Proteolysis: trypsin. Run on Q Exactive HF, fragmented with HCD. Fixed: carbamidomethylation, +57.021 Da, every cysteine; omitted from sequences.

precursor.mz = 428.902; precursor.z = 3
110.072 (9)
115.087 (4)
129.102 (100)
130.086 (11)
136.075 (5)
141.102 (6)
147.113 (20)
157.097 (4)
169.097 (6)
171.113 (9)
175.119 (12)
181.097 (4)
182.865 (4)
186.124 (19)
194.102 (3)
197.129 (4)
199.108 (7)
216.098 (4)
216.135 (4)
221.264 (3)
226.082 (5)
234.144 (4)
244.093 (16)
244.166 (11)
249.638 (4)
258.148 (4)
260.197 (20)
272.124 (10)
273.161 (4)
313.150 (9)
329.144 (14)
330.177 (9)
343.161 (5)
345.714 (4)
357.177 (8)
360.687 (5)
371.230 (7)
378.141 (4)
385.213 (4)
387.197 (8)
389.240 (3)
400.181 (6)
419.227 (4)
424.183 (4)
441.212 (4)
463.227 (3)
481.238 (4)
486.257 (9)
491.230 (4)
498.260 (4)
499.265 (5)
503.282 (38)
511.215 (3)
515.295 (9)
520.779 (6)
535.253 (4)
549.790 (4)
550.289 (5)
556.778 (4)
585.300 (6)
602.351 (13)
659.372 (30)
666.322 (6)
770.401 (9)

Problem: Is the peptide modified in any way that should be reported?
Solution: No reportable modification.

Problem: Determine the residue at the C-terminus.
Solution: K, lysine.

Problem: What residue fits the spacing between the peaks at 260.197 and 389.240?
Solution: The residue matching the gap of 129.043 is glutamate (E), residue mass 129.043.

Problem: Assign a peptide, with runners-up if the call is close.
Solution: GKPTNQGVNELK
How sure: confident, 99%
Other candidates: none

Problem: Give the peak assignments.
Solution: 129.102 is y1-H2O, 130.086 is y1-NH3, 147.113 is y1, 169.097 is b2-NH3, 186.124 is b2, 249.638 is b5(2+), 260.197 is y2, 313.150 is internal PTN, 343.161 is internal VNE, 357.177 is internal NEL, 371.230 is y3-H2O, 385.213 is y7-H2O(2+), 389.240 is y3, 400.181 is internal GVNE, 441.212 is internal PTNQ, 481.238 is b5-NH3, 486.257 is y4-NH3, 503.282 is y4, 550.289 is y10(2+), 602.351 is y5, 659.372 is y6, 666.322 is b7-NH3, 770.401 is y7-NH3

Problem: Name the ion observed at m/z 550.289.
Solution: m/z 550.289: y10(2+), the last 10 residues (PTNQGVNELK), charge 2+.

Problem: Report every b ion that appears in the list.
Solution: b2 and b5.

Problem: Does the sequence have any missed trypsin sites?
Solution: It has none.

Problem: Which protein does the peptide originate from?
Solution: Large ribosomal subunit protein eL15A (RPL15A, P05748), residues 82 to 93 (shared; other genes: 1).